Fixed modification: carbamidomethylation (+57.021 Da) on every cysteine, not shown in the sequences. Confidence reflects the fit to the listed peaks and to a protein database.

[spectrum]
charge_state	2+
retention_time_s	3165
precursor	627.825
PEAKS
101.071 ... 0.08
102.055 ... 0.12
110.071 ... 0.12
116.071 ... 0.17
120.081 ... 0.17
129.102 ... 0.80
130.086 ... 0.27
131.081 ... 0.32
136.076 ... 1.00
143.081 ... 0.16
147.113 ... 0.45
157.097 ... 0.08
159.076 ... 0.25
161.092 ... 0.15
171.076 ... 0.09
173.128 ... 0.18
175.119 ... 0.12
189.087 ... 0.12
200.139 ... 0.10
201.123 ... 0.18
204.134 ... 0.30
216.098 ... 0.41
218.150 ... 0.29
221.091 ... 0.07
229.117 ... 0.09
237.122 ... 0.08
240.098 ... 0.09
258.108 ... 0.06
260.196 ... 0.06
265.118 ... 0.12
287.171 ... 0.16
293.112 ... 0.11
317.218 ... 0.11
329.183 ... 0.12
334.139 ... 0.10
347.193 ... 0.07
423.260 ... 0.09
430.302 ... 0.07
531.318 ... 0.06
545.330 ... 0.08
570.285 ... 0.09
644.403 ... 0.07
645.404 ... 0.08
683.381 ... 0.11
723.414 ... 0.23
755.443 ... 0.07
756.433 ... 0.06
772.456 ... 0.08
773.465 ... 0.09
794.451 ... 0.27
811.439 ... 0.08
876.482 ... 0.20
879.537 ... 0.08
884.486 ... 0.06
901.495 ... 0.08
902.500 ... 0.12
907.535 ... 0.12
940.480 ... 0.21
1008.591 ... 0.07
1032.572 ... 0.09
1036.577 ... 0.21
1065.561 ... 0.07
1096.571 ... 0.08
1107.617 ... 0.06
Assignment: SAGVEQLM(ox)YIK
P(correct): 0.99
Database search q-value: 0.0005
Species: Homo sapiens
Measured neutral mass: 1253.635 Da
Fragment assignments:
ion	m/z
Q immonium	101.071
E immonium	102.055
y1-H2O+	129.102
y1-NH3+	130.086
a2+	131.081
Y immonium	136.076
y1+	147.113
b2+	159.076
b3+	216.098
y2+	260.196
y3+	423.260
y5+	683.381
y6+	811.439
y7-CH4SO+	876.482
y7+	940.480
y9-CH4SO+	1032.572
y9+	1096.571
Further peaks fit a co-eluting peptide: RQPILDAIEAK, 2+, precursor 627.36. Ions: y2+ 218.150, y3+ 347.193, b6+ 723.414, b7+ 794.451, b8+ 907.535, b9+ 1036.577, b10+ 1107.617

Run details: Sample organism: Homo sapiens. Sample details: strain: VCaP; material: prostate cancer cell line. Protease: trypsin. Spectra were acquired by HCD fragmentation; the instrument was Q Exactive Plus.